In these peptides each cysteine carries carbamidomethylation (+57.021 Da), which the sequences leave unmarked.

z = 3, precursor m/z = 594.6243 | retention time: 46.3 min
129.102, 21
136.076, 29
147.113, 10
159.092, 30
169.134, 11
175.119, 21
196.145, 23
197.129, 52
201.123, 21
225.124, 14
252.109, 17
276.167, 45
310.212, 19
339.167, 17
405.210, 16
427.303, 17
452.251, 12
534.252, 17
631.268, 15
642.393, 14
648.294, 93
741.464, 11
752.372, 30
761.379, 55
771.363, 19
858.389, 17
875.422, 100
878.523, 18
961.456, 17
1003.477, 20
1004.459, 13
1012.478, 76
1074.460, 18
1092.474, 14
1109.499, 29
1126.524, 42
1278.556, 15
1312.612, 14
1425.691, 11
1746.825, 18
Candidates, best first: {"QLDLWNHNINEETR": 0.99}
Mods: none | Elemental formula: C76H116N24O26 | Monoisotopic mass: 1780.8493 Da | Explained intensity: 67% | Cleavages seen: 11 of 13 | Source protein: Uncharacterized protein (FUT82_06750, A0A0B7GW28) | Observed mass: 1780.851 Da | Residues whose order the peaks leave open: Q1-D3
Identified fragments: {"175.119": "y1", "276.167": "y2", "405.210": "y3", "534.252": "y4", "648.294": "y5", "761.379": "y6", "875.422": "y7", "1012.478": "y8", "1126.524": "y9", "1312.612": "y10", "1425.691": "y11", "631.268": "y5-17", "858.389": "y7-17", "1109.499": "y9-17", "225.124": "b2-17", "339.167": "b3-18", "452.251": "b4-18", "752.372": "b6-18", "1003.477": "b8-18", "1004.459": "b8-17", "252.109": "internal NH", "159.092": "W immonium"}

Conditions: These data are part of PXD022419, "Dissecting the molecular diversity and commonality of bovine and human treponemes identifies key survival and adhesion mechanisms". Sample conditions: organism: Treponema phagedenis; material: cell pellet. Digest: trypsin. Acquired on Q Exactive.